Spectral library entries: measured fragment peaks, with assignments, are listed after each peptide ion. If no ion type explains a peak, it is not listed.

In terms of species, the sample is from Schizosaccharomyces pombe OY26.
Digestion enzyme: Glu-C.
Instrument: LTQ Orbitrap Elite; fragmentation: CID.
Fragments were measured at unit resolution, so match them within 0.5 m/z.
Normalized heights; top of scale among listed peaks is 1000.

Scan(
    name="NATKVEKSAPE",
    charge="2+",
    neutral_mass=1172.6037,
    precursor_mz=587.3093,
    productMz=[245.0, 444.4, 494.7, 496.2, 530.2, 531.2, 660.3, 759.3, 760.3, 887.4, 888.5, 911.4, 912.5, 929.5, 930.4, 988.6],
    I=[1000, 163, 231, 132, 176, 143, 258, 489, 168, 212, 96, 122, 196, 545, 263, 108],
    ion=["y2", "y8^2+", "y9^2+", "b5-H2O", "y10^2+", "y5", "y6", "y7", "y7 M+1", "y8", "y8 M+1", "b9-H2O", "b9-NH3", "b9", "b9 M+1", "y9"]
)
Match probability: 99%